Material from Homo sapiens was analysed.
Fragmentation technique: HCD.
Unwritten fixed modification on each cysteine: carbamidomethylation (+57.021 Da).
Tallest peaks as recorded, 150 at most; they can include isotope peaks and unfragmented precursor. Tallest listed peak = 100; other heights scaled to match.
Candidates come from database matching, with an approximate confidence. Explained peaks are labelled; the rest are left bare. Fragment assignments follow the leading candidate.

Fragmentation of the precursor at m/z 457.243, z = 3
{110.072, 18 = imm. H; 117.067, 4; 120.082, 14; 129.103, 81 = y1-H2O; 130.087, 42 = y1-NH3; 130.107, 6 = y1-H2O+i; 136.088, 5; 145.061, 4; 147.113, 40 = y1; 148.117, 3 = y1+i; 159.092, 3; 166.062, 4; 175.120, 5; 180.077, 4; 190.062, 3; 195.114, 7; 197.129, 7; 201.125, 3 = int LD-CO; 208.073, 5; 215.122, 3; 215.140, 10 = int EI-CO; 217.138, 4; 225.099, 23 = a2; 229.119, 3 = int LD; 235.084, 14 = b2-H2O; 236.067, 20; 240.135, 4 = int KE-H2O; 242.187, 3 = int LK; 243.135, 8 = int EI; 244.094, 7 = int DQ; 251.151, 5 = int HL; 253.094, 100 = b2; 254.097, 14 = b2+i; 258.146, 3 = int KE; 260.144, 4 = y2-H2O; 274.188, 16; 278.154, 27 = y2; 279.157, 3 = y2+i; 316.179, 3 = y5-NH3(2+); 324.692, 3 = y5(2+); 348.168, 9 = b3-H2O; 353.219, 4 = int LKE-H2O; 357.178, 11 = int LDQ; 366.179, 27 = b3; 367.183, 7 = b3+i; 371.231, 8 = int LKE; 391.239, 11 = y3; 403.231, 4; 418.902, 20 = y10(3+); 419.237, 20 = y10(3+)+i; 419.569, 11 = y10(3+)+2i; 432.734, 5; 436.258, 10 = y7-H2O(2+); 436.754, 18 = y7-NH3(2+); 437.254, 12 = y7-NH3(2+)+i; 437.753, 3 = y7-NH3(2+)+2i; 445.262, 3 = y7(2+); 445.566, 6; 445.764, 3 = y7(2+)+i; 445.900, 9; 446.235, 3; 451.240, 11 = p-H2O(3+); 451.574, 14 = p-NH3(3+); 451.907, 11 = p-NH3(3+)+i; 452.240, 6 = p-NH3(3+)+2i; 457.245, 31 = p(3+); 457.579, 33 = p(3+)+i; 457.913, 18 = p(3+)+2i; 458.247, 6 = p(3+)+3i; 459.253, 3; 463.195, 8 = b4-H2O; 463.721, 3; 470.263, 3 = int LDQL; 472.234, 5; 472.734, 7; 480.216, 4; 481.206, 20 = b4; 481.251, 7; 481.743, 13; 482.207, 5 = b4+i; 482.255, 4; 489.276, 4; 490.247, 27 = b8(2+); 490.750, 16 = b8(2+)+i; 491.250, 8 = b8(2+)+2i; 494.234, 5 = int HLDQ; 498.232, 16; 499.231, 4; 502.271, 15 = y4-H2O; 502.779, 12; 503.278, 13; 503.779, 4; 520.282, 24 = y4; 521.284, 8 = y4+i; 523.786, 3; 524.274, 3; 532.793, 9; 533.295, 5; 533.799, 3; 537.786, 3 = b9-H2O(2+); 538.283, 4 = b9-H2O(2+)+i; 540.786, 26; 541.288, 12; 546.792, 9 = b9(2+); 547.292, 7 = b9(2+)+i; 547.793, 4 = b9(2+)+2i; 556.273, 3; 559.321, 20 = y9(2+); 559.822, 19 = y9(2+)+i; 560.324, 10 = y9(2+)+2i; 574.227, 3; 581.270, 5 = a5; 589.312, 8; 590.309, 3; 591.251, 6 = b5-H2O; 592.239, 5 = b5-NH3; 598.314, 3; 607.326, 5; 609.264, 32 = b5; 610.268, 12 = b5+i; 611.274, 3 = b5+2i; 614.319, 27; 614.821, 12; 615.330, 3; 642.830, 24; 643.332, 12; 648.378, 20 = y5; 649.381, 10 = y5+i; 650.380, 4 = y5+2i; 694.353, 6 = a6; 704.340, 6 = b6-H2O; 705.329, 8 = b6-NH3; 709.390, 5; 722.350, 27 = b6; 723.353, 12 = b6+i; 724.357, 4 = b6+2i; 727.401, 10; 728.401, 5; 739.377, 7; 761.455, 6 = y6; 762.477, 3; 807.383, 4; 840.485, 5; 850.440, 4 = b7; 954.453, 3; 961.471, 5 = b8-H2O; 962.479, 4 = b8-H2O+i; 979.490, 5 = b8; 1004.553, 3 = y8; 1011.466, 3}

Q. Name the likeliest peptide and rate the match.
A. DHLDQLKEIMK [99%]